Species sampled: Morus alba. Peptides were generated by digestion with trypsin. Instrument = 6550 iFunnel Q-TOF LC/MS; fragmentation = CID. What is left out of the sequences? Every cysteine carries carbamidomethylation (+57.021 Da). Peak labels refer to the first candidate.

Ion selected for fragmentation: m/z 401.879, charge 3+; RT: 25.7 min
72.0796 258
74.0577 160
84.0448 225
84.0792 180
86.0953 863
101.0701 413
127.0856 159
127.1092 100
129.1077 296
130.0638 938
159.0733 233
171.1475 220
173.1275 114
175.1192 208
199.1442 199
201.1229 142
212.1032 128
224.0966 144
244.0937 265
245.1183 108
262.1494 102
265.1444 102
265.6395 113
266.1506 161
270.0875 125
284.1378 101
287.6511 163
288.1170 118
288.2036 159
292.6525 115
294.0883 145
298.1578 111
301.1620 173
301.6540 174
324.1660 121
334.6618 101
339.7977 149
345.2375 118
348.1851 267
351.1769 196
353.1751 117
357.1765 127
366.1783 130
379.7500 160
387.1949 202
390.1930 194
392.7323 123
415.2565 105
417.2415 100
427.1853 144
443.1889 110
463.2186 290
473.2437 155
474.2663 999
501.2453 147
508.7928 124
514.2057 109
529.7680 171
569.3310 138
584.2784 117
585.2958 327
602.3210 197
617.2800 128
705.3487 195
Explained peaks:
- 175.1192: y1+ +R
- 288.2036: y2+ +L
- 417.2415: y3+ +E
- 474.2663: y4+ +G
- 602.3210: y5+ +Q
- 501.2453: b4+
- 301.6540: b5++ +T
- 585.2958: y5-NH3+
- 584.2784: b5-H2O+
- 84.0448: imm(E-H2O)
- 86.0953: imm(L/I)
- 101.0701: imm(Q)
Ranked matches:
1. AKDWTQGELR	high
Calculated monoisotopic mass: 1202.6044 Da; Protein: NADH-cytochrome b5 reductase (L484_005844, W9QFK6); Location: 319-328